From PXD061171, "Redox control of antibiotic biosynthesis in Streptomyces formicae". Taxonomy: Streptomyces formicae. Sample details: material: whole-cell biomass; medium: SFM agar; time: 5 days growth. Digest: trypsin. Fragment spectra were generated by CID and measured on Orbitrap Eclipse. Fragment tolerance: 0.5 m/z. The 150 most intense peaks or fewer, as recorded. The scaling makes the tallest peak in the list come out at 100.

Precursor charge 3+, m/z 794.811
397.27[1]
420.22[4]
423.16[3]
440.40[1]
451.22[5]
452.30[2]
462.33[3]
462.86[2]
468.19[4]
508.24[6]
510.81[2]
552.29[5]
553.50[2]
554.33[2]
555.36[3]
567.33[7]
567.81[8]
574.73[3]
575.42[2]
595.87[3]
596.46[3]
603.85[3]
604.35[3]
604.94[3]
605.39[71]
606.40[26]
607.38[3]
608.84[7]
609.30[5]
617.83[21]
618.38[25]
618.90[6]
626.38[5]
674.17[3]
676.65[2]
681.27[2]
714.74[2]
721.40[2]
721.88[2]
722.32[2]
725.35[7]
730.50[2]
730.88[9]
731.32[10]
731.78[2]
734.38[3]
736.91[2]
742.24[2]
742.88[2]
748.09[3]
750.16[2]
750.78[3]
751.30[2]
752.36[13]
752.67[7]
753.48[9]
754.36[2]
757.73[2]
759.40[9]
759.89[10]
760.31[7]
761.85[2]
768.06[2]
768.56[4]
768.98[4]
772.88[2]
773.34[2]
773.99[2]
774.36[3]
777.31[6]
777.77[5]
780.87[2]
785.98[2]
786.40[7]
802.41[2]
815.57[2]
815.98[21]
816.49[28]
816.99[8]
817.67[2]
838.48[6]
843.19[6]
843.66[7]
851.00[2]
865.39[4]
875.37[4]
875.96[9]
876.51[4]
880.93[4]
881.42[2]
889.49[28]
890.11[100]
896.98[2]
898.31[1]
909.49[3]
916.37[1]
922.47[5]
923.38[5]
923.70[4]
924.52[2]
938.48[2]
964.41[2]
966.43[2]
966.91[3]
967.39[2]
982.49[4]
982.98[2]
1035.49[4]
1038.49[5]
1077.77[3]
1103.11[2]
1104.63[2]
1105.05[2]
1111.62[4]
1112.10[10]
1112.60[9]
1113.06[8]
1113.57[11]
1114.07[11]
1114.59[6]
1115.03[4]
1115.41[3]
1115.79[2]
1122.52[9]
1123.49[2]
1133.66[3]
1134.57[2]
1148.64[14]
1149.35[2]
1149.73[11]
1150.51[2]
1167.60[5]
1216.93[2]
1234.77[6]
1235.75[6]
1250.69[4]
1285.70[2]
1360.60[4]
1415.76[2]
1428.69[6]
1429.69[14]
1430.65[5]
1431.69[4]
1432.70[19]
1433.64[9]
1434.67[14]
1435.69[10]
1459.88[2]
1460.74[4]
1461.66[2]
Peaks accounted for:
y1 +K(+304.21) 451.22
y2 +G 508.24
y3 +P 605.39
y4 +F 752.36
y6 +GL 922.47
y8 +PE 1148.64
b1 +(+304.21)-D 420.22
b5 1133.66
b6 +T 1234.77
b6++ 618.38
b8++ +PE 731.32
b9++ +G 759.89
b10++ +L 815.98
b11++ +F 889.49
y1 13C 452.30
y3 13C 606.40
b5 13C 1134.57
Shortlist:
1) (+304.21)-DK(+304.21)APLTPEGLFPGK(+304.21) 99%
Chemical formula: C92[13C]21H183N19[15N]6O29
Intensity explained: 27%
Bonds covered: 9 of 13
Residues the ladder does not order: K2-L5, P7-E8